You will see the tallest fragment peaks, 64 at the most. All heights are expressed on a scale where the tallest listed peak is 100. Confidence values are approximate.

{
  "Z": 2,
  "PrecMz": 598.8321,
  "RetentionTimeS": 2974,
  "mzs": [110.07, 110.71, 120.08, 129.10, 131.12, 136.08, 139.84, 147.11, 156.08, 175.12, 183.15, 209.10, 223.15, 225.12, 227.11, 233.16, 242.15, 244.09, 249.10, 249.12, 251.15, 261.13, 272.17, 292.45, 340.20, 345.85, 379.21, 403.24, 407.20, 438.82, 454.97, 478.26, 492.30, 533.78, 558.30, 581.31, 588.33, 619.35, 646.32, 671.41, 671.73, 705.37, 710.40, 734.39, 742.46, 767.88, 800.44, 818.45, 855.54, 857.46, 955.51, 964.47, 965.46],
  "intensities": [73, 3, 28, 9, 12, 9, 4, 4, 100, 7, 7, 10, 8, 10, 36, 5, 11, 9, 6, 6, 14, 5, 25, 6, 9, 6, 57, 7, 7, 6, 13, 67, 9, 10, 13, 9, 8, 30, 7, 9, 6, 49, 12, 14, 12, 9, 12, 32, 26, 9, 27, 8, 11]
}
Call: LQHLFAFLAH, confident, 99%
Mods: none
Calculated mass: 1195.6502 Da
Mass error: -0.5 ppm
Cleavages seen: 8 of 9
Source protein: Ubiquitin carboxyl-terminal hydrolase 38 (USP38, Q8NB14)
Protein positions: 488-497
Measured neutral mass: 1195.650 Da
Residues whose order the peaks leave open: L1-Q2
Assigned peaks:
y1: 156.08
H immonium: 110.07
y8^2: 478.26
b3: 379.21
y6: 705.37
y2: 227.11
F immonium: 120.08
y8: 955.51
internal HL: 251.15
y5: 558.30
b6: 710.40
b2: 242.15
y9-NH3^2: 533.78
y2-H2O: 209.10
b2-NH3: 225.12
b4: 492.30
y3: 340.20
internal HL-CO: 223.15

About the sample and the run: The sample derives from Homo sapiens. The data were collected using HCD fragmentation.